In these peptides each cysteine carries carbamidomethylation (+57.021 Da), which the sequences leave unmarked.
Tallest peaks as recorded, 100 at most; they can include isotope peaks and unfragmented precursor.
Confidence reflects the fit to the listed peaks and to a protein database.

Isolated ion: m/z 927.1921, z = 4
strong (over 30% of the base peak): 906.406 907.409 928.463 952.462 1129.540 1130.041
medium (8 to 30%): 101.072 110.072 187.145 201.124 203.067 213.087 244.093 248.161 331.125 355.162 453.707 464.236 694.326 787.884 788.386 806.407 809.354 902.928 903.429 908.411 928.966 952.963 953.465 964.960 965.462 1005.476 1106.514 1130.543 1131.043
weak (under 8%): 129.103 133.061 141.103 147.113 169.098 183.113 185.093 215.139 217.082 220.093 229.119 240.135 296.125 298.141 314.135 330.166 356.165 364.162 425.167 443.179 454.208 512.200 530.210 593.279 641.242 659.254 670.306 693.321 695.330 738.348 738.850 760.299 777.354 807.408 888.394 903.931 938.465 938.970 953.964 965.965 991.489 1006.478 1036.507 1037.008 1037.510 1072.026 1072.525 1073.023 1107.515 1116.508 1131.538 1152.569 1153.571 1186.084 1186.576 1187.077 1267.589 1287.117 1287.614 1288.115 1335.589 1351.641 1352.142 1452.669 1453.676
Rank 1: TLDPEHLGQN(deam)GVQREEVPAADLSDQVPDTESETK - 98%
Theoretical neutral mass: 3704.7289 Da
Protein match: Complement C3 (C3, A0A9L0RG95)
Position in protein: 1019-1052
Species: Equus caballus
Measured neutral mass: 3704.739 Da
Identified fragments: 906.406 [y8+], 907.409 [y8+ isotope], 1130.041 [b21++ isotope], 1129.540 [b21++], 952.462 [b17++], 952.963 [b17++ isotope], 355.162 [int(PAAD)], 1130.543 [b21++ 2nd isotope], 187.145 [a2+], 694.326 [y6+], 453.707 [y8++], 953.465 [b17++ 2nd isotope], 902.928 [b16++], 464.236 [y4+], 903.429 [b16++ isotope], 101.072 [Imm-Q], 908.411 [y8+ 2nd isotope], 1131.043 [b21++ 3rd isotope], 203.067 [int(SD)], 244.093 [int(QN(deam))], 1005.476 [y9+], 213.087 [int(DP)], 1106.514 [b10+], 248.161 [y2+], 809.354 [y7+], 331.125 [int(SDQ)], 201.124 [int(LS)], 806.407 [b7+], 110.072 [Imm-H], 1037.008 [b19++ isotope], 215.139 [b2+], 454.208 [y8++ isotope], 693.321 [b6+], 888.394 [y8-H2O+], 1036.507 [b19++], 240.135 [int(PAA)], 443.179 [int(PDTE)], 903.931 [b16++ 2nd isotope], 314.135 [int(PDT)], 169.098 [int(PA)], 129.103 [y1-H2O+], 1037.510 [b19++ 2nd isotope], 1072.525 [b20++ isotope], 659.254 [int(PDTESE)], 1072.026 [b20++], 695.330 [y6+ isotope], 1006.478 [y9+ isotope], 1187.077 [b22++ 2nd isotope], 1107.515 [b10+ isotope], 330.166 [b3+], 1186.576 [b22++ isotope], 1288.115 [b24++ 2nd isotope], 953.964 [b17++ 3rd isotope], 1287.614 [b24++ isotope], 530.210 [int(PDTES)], 147.113 [y1+], 229.119 [int(LD)], 593.279 [y5+], 991.489 [b9+], 1186.084 [b22++], 183.113 [int(LS-H2O)], 364.162 [int(PEH)], 185.093 [int(DP-CO)], 1116.508 [y10-NH3+], 141.103 [int(PA-CO)], 1287.117 [b24++], 1335.589 [y12+], 356.165 [int(PAAD) isotope], 296.125 [int(PDT-H2O)], 217.082 [int(DT)], 1073.023 [b20++ 2nd isotope], 807.408 [b7+ isotope]

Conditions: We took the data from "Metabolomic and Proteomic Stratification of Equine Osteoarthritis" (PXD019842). This sample is of Equus caballus origin. Synovial fluid treated with hyaluronidase and filtered; native or ProteoMiner-depleted; trypsin (plus Lys-C for depleted) digestion; nanoLC Q Exactive, 60, 90 or 120 min gradients. Sample conditions: material: synovial fluid; extract: native (no depletion). The peptides result from digestion with trypsin. Spectra from Q Exactive.